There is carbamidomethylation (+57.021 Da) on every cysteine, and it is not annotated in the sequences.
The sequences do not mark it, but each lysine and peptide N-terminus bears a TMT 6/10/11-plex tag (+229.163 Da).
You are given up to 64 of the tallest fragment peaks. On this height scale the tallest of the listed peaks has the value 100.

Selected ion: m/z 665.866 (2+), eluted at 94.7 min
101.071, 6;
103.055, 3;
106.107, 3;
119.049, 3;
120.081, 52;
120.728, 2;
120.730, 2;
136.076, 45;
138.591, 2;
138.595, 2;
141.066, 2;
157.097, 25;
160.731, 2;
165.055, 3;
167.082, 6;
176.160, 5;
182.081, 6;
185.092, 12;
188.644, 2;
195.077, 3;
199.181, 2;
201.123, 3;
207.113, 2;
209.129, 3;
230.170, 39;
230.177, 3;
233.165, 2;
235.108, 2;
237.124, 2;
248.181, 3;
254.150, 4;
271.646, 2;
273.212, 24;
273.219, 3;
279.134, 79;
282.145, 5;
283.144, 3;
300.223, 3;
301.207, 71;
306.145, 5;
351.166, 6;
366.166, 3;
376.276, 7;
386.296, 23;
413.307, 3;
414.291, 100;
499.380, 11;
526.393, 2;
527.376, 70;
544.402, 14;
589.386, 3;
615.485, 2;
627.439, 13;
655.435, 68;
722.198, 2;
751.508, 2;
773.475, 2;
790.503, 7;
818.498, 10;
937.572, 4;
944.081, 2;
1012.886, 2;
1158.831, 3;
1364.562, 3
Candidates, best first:
1) ALIQYFSPY (0.99)
PTMs: only the fixed ones | Elemental formula: C63[13C]4H96N11[15N]O16 | Explained intensity: 84% | Cleavages seen: 8 of 8 | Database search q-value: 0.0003 | From protein: COP9 signalosome complex subunit 1b (CSN1b, Q9VVU5) | Position in protein: 402-410 | Neutral mass: 1329.717 Da | Residues the ladder does not order: none
Peak annotations:
101.071, 6 imm. Q;
103.055, 3 ?;
106.107, 3 ?;
119.049, 3 ?;
120.081, 52 imm. F;
120.728, 2 ?;
120.730, 2 ?;
136.076, 45 imm. Y;
138.591, 2 ?;
138.595, 2 ?;
141.066, 2 ?;
157.097, 25 internal-SP-CO;
160.731, 2 ?;
165.055, 3 ?;
167.082, 6 internal-SP-H2O;
176.160, 5 ?;
182.081, 6 y1+;
185.092, 12 internal-SP;
188.644, 2 ?;
195.077, 3 ?;
199.181, 2 ?;
201.123, 3 ?;
207.113, 2 internal-FS-CO;
209.129, 3 ?;
230.170, 39 whole tag;
230.177, 3 ?;
233.165, 2 ?;
235.108, 2 internal-FS;
237.124, 2 ?;
248.181, 3 ?;
254.150, 4 ?;
271.646, 2 ?;
273.212, 24 a1+;
273.219, 3 ?;
279.134, 79 y2+;
282.145, 5 ?;
283.144, 3 ?;
300.223, 3 ?;
301.207, 71 b1+;
306.145, 5 ?;
351.166, 6 ?;
366.166, 3 y3+;
376.276, 7 ?;
386.296, 23 a2+;
413.307, 3 ?;
414.291, 100 b2+;
499.380, 11 a3+;
526.393, 2 ?;
527.376, 70 b3+;
544.402, 14 ?;
589.386, 3 ?;
615.485, 2 ?;
627.439, 13 a4+;
655.435, 68 b4+;
722.198, 2 ?;
751.508, 2 ?;
773.475, 2 ?;
790.503, 7 a5+;
818.498, 10 b5+;
937.572, 4 ?;
944.081, 2 ?;
1012.886, 2 ?;
1158.831, 3 ?;
1364.562, 3 ?

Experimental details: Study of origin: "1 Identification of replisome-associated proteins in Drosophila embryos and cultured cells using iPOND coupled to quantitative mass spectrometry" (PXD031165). The sample was prepared from Drosophila melanogaster. Protein digestion was performed with trypsin. Which fragmentation method? HCD.